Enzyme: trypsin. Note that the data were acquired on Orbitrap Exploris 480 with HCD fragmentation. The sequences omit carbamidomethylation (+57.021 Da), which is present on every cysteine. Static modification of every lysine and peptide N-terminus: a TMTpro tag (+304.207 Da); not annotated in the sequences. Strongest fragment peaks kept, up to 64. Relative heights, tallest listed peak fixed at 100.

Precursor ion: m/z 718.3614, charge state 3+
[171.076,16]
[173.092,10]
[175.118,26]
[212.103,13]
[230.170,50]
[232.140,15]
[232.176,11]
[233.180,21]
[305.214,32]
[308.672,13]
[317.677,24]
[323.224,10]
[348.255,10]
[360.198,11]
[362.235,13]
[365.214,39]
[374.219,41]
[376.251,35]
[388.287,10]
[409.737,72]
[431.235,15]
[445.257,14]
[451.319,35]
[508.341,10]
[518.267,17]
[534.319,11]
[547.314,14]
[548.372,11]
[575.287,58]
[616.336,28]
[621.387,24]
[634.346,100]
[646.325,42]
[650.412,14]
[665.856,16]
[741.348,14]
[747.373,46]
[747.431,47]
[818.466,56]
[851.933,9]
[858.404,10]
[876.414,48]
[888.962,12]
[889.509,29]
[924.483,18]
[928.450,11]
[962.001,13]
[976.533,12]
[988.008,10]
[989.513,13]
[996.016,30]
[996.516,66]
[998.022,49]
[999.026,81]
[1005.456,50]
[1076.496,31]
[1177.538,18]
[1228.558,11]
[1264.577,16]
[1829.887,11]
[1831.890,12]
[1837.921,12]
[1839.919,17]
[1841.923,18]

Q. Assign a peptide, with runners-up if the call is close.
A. AGNSLAASTAEETAGSAQGR [99%]

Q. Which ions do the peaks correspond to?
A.
  173.092 internal-TA
  175.118 y1+
  232.140 y2+
  305.214 whole tag
  348.255 a1+
  360.198 y3+
  376.251 b1+
  431.235 y4+
  518.267 y5+
  547.314 b3+
  575.287 y6+
  616.336 b4-H2O+
  634.346 b4+
  646.325 y7+
  747.373 y8+
  747.431 b5+
  818.466 b6+
  858.404 y9-H2O+
  876.414 y9+
  889.509 b7+
  976.533 b8+
  1005.456 y10+
  1076.496 y11+
  1177.538 y12+
  1264.577 y13+

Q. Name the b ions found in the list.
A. b1, b3, b4, b5, b6, b7 and b8.